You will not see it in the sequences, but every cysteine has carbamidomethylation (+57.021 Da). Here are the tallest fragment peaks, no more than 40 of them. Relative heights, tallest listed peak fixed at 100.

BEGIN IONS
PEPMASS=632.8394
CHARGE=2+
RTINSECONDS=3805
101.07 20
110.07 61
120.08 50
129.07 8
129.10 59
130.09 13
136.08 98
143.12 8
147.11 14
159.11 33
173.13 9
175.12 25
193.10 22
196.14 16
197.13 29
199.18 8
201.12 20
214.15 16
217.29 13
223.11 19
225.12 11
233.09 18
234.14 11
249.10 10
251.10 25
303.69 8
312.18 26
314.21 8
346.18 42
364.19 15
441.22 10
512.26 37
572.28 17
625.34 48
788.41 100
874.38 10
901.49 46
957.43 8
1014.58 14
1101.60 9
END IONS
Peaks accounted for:
110.07,Imm-H
136.08,Imm-Y
173.13,internal SL-CO
175.12,y1
201.12,internal SL
223.11,a2
233.09,b2-H2O
251.10,b2
312.18,y2
314.21,internal SLL
346.18,b3-H2O
364.19,b3
441.22,y3
512.26,y4
625.34,y5
788.41,y6
901.49,y7
1014.58,y8
1101.60,y9
Peptide call: YSLLYLAEHR
Chance of being right: 99%
Other contenders: none in contention
Theoretical neutral mass: 1263.6612 Da
Backbone bonds with an ion: 9 of 9
Protein match: Branched-chain-amino-acid aminotransferase (IGS65_002285, A0AAX1K3V3)
Protein positions: 250-259
Measured neutral mass: 1263.664 Da

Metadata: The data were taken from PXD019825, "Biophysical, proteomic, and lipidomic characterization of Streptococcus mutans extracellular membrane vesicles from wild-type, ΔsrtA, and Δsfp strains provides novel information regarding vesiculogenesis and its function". In terms of species, the sample is from Streptococcus mutans serotype C. Sample conditions: material: cytoplasmic membrane; medium: Terleckyj defined medium; genotype: wild type. Digest: trypsin. The data come from Q Exactive HF.